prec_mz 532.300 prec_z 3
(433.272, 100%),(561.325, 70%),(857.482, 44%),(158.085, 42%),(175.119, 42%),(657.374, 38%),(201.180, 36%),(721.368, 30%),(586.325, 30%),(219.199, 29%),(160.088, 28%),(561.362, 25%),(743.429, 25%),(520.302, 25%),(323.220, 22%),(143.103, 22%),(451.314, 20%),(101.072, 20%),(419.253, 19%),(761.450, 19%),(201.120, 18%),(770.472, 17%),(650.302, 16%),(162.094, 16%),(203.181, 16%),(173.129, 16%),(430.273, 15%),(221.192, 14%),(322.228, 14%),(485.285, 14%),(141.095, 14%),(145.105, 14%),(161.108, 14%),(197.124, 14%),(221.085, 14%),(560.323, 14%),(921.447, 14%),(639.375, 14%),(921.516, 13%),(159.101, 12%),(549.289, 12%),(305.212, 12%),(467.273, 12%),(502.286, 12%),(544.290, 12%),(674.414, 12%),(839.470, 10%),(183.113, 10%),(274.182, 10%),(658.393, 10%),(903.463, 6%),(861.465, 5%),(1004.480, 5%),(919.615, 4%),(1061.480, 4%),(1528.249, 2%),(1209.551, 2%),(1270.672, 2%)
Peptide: (itraq8)-QQISLATQM(ox)VR
Chance of being right: 99%
Not ruled out: nothing close
Modified residues: an iTRAQ 8-plex tag on the N-terminus and oxidation on M9
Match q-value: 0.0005
Residues the ladder does not order: A6-T7, Q8-M9
Marked peaks: 433.272 = b_1 | 561.325 = b_2 | 857.482 = y_8-CH4SO | 175.119 = y_1 | 721.368 = y_6 | 743.429 = b_4-H2O | 101.072 = Q immonium | 761.450 = b_4 | 485.285 = y_4-CH4SO | 549.289 = y_4 | 305.212 = tag ion | 674.414 = b_3 | 274.182 = y_2 | 903.463 = y_8-H2O

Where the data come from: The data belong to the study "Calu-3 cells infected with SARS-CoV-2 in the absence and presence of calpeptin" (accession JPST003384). Sample species: Homo sapiens. Experimental condition: strain: Calu-3; material: cells. Enzyme: trypsin. Mass spectrometer: TripleTOF 5600.